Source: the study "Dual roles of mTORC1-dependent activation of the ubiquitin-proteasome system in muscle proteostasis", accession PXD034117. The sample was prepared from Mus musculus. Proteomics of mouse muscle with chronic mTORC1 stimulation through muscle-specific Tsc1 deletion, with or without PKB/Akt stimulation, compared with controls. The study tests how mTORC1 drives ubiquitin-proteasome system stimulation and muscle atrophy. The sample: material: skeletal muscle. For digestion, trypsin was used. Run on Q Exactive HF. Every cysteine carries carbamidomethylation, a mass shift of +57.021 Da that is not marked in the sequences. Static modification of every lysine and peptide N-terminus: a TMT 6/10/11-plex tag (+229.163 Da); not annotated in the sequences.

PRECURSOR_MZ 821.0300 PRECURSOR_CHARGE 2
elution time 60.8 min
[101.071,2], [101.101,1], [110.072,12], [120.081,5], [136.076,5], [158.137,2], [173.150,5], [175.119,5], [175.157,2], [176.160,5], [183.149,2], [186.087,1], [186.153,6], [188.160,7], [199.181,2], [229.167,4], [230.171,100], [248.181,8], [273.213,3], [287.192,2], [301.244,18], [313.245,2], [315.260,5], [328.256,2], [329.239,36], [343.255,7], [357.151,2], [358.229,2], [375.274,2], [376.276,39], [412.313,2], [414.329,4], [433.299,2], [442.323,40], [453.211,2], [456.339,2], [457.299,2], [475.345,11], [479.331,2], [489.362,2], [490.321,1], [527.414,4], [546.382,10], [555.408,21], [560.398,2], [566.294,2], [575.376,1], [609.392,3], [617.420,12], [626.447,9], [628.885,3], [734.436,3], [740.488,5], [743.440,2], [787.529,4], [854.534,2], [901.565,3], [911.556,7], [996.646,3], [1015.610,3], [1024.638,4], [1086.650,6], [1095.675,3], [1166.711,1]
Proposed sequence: VLIANNGIAAVK [confident, 99%]
Elemental formula: C69[13C]8H135N17[15N]2O19
Calculated mass: 1640.0391 Da
Precursor error: +3.9 ppm
Bonds covered: 11 of 11
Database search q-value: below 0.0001
Order taken from the database: none
Annotation: 186.087 = int. AN | 230.171 = whole tag | 301.244 = a_1 | 329.239 = b_1 | 357.151 = int. ANNG | 376.276 = y_1 | 414.329 = a_2 | 442.323 = b_2 | 475.345 = y_2 | 527.414 = a_3 | 546.382 = y_3 | 555.408 = b_3 | 617.420 = y_4 | 626.447 = b_4 | 740.488 = b_5 | 787.529 = y_6 | 854.534 = b_6 | 901.565 = y_7 | 911.556 = b_7 | 996.646 = a_8 | 1015.610 = y_8 | 1024.638 = b_8 | 1086.650 = y_9 | 1095.675 = b_9 | 1166.711 = b_10